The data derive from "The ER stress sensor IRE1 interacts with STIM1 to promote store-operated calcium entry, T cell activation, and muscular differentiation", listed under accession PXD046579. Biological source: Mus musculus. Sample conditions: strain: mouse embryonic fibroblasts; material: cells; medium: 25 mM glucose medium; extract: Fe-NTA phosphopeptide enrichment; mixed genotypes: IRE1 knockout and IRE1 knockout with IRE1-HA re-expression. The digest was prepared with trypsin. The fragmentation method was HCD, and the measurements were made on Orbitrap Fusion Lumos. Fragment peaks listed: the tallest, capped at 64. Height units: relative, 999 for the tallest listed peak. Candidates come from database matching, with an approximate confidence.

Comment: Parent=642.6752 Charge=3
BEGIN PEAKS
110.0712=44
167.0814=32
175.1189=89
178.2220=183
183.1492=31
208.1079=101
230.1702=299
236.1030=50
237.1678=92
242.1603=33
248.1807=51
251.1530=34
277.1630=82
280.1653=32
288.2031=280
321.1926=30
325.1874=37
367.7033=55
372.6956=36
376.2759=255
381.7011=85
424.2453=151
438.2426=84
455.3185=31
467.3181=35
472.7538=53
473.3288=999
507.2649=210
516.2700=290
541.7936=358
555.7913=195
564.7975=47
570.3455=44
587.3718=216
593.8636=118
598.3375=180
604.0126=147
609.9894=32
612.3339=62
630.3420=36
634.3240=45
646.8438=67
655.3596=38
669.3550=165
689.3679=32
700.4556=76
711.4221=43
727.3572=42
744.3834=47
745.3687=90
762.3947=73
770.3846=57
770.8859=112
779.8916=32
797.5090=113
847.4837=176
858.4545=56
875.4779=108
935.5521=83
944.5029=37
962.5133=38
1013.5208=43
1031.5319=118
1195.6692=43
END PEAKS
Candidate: [TMT6plex]-RDSSSLSS[Phospho]PLNPK[TMT6plex] (70%) or [TMT6plex]-RDSSSLS[Phospho]SPLNPK[TMT6plex] (25%)
Protein's organism: Mus musculus
Fragment ions, assuming the first: 376.28 -> y(1), 473.33 -> y(2), 237.17 -> y(2)(2+), 587.37 -> y(3), 700.46 -> y(4), 797.51 -> y(5), 251.15 -> b(2)(2+), 762.39 -> b(5), 381.70 -> b(5)(2+), 875.48 -> b(6), 438.24 -> b(6)(2+), 962.51 -> b(7), 455.32 -> y(2)-18, 570.35 -> y(3)-17, 744.38 -> b(5)-18, 745.37 -> b(5)-17, 372.70 -> b(5)-18(2+), 858.45 -> b(6)-17, 944.50 -> b(7)-18, 472.75 -> b(7)-18(2+), 1031.53 -> b(8)-98, 516.27 -> b(8)-98(2+), 564.80 -> b(9)-98(2+), 847.48 -> a(6), 325.19 -> int. PLN, 230.17 -> cleaved tag